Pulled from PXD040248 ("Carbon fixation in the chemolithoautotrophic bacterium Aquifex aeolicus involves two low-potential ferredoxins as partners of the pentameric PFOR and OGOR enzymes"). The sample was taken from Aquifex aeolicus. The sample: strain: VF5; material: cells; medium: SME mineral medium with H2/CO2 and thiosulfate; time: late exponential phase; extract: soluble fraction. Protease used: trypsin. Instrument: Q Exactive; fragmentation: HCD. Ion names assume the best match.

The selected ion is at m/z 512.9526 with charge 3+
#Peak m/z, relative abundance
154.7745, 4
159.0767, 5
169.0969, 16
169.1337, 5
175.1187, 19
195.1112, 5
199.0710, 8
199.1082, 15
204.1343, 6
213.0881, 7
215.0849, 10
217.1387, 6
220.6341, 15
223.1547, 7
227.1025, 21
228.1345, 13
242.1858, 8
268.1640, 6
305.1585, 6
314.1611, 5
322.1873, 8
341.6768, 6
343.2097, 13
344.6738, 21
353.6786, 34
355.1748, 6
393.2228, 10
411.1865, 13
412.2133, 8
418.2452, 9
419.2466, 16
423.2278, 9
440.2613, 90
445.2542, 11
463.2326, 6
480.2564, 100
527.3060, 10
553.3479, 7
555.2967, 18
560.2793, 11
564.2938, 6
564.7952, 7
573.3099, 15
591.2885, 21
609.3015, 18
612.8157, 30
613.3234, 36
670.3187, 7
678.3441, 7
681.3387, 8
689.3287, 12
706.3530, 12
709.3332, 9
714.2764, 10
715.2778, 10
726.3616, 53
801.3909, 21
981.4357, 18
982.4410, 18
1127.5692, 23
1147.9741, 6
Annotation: 423.2278 (y3), 560.2793 (y4), 689.3287 (y5), 1127.5692 (y9), 564.2938 (y9^2+), 612.8157 (y10^2+), 242.1858 (b2), 564.7952 (y9^2+ M+1)
Assignment: IKAPPEVIEHFEK
Reliability: 0.90
Theoretical neutral mass: 1535.8348 Da | Error: +0.8 ppm | Share of listed intensity explained: 11% | Bonds covered: 6 of 12 | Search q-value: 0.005 | Protein match: Thioredoxin reductase (trxB, O66790)